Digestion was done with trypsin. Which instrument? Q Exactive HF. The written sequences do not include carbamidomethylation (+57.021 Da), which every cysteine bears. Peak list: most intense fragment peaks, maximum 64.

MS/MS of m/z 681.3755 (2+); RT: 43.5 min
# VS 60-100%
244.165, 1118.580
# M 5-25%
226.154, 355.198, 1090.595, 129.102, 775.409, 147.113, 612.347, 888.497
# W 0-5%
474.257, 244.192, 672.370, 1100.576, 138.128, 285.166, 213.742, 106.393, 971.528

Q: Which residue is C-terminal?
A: K, that is, lysine.

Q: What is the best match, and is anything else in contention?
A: QRVVEYITEPK - 0.99

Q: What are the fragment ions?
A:
244.17 y2
1118.58 b9
226.15 y2-18
355.20 y3-18
1090.60 a9
129.10 y1-18
775.41 b6
147.11 y1
612.35 b5
888.50 b7
474.26 y4
672.37 precursor-18^2+
1100.58 b9-18
285.17 b2
971.53 b8-18

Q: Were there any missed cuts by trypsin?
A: 1 missed, following R2.

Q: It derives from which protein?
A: Ribonuclease E (MLI01_09690, A0A4Y4B779, Microbacterium maritypicum), residues 244 to 254; it is shared, with other genes numbering 3.

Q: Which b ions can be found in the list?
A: b2, b5, b6, b7 and b9.

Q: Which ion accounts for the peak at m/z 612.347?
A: m/z 612.347 corresponds to b5, i.e. the first 5 residues (QRVVE), charge 1+.